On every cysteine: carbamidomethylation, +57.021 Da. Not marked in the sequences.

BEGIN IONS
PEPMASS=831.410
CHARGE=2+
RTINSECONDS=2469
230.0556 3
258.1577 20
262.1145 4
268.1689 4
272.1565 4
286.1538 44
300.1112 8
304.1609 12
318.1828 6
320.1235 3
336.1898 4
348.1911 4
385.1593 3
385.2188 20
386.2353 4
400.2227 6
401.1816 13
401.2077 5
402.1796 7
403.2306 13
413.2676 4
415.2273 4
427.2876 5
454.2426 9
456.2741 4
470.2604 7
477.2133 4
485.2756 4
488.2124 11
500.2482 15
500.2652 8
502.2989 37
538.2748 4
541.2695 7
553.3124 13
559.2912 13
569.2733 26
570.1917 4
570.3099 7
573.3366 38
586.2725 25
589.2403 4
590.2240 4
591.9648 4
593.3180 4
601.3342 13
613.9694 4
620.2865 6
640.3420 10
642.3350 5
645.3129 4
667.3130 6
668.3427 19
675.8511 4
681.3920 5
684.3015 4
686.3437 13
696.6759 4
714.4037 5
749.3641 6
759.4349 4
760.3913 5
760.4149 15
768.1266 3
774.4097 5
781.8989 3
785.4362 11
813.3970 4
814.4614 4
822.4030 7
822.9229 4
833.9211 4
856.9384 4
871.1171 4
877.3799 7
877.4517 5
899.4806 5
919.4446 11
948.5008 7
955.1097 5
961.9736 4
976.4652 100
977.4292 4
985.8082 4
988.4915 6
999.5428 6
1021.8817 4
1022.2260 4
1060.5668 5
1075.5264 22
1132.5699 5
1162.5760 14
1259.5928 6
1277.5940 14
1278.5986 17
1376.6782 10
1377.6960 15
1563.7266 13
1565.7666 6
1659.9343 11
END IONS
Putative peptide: VWVDSVGCWAVVER
Confidence: very strong, 99%
Molecular formula: C75H112N20O21S | Backbone bonds with an ion: 10 of 13 | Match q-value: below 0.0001 | Source protein: Uncharacterized protein (CCNA_02565, A0A0H3CAU9) | Location: 12-25 | Protein's organism: Caulobacter vibrioides | Observed mass: 1660.805 Da | Stretches of unproven order: V1-W2, C8-W9, E13-R14
Labelled peaks:
- a2+, 258.1577
- b2+, 286.1538
- y2+, 304.1609
- b3+, 385.2188
- int(WVD), 401.1816
- y3+, 403.2306
- y4-NH3+, 485.2756
- int(WVDS), 488.2124
- b4+, 500.2482
- y4+, 502.2989
- y9++, 538.2748
- b5-H2O+, 569.2733
- y5+, 573.3366
- b6-H2O+, 668.3427
- b6+, 686.3437
- p-H2O++, 822.4030
- y7+, 919.4446
- y8+, 976.4652
- y9+, 1075.5264
- y10+, 1162.5760
- b11+, 1259.5928
- y11+, 1277.5940
- y11+ 13C, 1278.5986
- y12+, 1376.6782

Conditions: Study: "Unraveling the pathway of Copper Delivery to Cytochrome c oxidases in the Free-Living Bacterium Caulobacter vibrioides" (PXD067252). In terms of species, the sample is from Caulobacter vibrioides NA1000. Conditions of this sample: strain: NA1000; material: whole cells. Digested with trypsin. Measurements were performed with timsTOF Pro as the instrument.